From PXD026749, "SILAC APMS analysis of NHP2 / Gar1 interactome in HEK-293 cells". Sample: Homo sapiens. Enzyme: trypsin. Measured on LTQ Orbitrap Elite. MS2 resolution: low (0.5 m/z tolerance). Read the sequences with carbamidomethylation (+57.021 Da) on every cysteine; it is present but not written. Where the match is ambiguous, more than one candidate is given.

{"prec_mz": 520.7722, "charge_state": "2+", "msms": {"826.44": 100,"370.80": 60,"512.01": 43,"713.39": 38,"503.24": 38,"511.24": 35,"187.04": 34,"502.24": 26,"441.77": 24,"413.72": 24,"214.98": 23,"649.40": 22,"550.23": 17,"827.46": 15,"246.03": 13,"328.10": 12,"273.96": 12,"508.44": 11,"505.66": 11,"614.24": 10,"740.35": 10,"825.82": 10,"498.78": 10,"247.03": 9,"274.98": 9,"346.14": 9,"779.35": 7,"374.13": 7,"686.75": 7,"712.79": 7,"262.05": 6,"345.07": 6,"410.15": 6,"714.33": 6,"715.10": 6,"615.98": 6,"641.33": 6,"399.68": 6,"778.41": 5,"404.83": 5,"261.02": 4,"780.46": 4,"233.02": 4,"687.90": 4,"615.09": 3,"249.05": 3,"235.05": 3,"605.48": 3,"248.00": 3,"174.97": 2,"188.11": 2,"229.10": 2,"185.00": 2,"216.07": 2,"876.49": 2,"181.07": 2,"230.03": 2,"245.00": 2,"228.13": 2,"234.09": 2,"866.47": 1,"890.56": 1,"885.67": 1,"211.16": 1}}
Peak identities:
y1+ 185.00
y6+ 713.39
y7+ 826.44
y7++ 413.72
b2+ 214.98
b3+ 328.10
a2+ 187.04
y6+ isotope 714.33
y7+ isotope 827.46
Matches:
- LTIPSSCPR(+10.01): 80%